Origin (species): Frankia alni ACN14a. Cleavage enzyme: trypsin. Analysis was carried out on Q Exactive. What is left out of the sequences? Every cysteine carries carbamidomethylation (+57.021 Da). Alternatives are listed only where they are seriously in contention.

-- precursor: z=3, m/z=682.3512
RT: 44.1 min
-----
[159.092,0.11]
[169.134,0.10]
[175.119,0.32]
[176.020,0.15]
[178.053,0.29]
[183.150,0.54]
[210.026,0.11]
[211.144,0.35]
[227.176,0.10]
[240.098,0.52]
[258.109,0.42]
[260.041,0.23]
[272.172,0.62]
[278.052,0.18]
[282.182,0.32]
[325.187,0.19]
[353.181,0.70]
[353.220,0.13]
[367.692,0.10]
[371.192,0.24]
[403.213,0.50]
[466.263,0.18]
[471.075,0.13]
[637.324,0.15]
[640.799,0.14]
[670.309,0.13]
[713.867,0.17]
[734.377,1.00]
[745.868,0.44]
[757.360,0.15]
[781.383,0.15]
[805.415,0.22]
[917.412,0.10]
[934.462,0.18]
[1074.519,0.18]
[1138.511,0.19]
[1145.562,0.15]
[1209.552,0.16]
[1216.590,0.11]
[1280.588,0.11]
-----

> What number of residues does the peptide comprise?
19 residues long.

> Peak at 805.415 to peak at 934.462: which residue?
That is a gap of 129.047, so it matches glutamate (E) (residue mass 129.043).

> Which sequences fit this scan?
EQLLAPLAAGM(+15.99)EAPPHPMR (99%)

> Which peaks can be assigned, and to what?
y6	734.377
b3-H2O	353.181
int PL-CO	183.150
b2-H2O	240.098
y3	403.213
y14^2+	745.868
b2	258.109
int PL	211.144
int LAP	282.182
y1	175.119
b3	371.192
y7	805.415
y10	1138.511
b4-H2O	466.263
y10-CH4SO	1074.519
y8	934.462
y14-CH4SO^2+	713.867
y11	1209.552
y15^2+	781.383
y5	637.324
y12^2+	640.799
int APLA	353.220
y12-CH4SO	1216.590
y12	1280.588
int LL	227.176
y6^2+	367.692

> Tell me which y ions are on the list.
y1, y3, y5, y6, y7, y8, y10, y11, y12, y14 and y15.

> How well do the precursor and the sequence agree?
Theoretical m/z 682.3484; mass error +4.1 ppm.

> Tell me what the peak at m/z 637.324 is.
It is y5 at m/z 637.324: the last 5 residues (PHPMR), charge 1+.

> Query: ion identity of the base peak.
The annotation at m/z 734.377 is y6, which stands for the last 6 residues (PPHPMR), charge 1+.